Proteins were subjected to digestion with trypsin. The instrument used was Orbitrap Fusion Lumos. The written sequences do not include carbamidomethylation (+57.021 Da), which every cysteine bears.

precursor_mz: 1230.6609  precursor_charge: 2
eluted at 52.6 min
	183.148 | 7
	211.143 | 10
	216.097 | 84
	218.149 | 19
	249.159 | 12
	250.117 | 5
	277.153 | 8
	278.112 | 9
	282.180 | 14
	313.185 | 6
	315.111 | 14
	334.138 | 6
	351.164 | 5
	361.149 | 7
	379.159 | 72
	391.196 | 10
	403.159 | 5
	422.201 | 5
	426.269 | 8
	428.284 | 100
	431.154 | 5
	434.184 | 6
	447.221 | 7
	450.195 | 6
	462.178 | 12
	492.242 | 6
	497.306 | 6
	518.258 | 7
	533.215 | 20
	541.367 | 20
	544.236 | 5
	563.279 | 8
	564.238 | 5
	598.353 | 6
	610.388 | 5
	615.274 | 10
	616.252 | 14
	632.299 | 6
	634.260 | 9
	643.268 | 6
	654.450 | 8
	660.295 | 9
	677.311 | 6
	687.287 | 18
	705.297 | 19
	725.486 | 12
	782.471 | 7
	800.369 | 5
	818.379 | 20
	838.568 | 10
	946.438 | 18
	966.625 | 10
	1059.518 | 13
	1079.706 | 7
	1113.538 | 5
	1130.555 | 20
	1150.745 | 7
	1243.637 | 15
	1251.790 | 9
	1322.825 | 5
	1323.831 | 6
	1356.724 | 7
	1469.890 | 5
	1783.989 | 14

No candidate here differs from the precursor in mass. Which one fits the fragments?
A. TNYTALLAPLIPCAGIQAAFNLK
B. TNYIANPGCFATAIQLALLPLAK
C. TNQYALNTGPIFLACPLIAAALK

Selected: B, TNYIANPGCFATAIQLALLPLAK.

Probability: 0.99
Annotation:
internal-LP-28	183.148
internal-LP	211.143
b2	216.097
y2	218.149
internal-YI-28	249.159
internal-NY-28	250.117
internal-YI	277.153
internal-NY	278.112
internal-PLA	282.180
internal-AIQ	313.185
internal-PGC	315.111
a3	351.164
b3-18	361.149
b3	379.159
internal-NYI	391.196
internal-AIQL	426.269
y4	428.284
internal-PGCF	462.178
b4	492.242
internal-PGCFA	533.215
y5	541.367
b5	563.279
internal-PGCFAT	634.260
y6	654.450
b6-17	660.295
b6	677.311
y7	725.486
y8	838.568
y9	966.625
y10	1079.706
y11	1150.745
y12	1251.790
y13	1322.825
y13 M+1	1323.831
y14	1469.890
y17	1783.989